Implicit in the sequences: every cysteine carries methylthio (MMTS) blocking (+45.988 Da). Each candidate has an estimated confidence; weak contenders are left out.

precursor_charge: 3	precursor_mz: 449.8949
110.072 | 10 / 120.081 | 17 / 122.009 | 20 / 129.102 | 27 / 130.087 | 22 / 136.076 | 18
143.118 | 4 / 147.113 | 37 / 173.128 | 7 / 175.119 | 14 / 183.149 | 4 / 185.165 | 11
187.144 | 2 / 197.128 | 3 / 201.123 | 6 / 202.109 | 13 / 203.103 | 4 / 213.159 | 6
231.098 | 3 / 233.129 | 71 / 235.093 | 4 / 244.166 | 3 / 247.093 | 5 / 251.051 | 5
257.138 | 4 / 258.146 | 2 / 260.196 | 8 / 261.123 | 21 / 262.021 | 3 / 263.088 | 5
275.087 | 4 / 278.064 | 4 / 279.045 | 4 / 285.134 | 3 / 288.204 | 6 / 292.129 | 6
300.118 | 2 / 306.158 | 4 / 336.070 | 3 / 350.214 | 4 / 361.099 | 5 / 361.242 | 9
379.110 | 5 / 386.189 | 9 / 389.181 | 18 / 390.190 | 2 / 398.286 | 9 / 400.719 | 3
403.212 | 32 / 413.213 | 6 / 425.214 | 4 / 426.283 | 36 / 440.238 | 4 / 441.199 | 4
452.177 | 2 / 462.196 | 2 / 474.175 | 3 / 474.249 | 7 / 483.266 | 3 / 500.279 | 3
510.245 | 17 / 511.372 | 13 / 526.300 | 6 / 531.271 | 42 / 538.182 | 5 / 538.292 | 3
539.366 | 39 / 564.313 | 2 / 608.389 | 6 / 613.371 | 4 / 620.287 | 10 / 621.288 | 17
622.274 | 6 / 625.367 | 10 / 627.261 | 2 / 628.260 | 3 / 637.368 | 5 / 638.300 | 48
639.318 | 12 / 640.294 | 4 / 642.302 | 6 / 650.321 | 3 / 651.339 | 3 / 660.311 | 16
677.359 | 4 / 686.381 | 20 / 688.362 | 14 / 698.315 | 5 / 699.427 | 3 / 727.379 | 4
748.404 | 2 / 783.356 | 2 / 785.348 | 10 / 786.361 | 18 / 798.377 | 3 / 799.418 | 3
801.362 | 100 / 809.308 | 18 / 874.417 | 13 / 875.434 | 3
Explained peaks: 175.119 is y1; 306.158 is y2; 403.212 is y3; 202.109 is y3++; 474.249 is y4; 531.271 is y5; 660.311 is y6; 809.308 is y7; 426.283 is b4; 539.366 is b5; 688.362 is b6; 874.417 is b8; 386.189 is y3-NH3; 642.302 is y6-H2O; 120.081 is b2-NH3++; 398.286 is a4; 511.372 is a5; 336.070 is internal CEG
Rank 1: RVGLICEGAPMR
Probability correct: 99%
Also possible: none
Chemical formula: C55H98N18O15S3; Calculated mass: 1346.6621 Da; Precursor mass error: +0.6 ppm; Intensity explained: 29%; Bond coverage: 8 of 11; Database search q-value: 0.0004; Neutral mass: 1346.663 Da; Stretches of unproven order: R1-L4

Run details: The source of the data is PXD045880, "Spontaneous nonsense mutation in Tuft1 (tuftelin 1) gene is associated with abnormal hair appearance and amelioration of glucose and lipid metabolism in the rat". Origin (species): Rattus norvegicus. Protein digestion was performed with trypsin. MS instrument: Orbitrap Exploris 480 | fragmentation: HCD.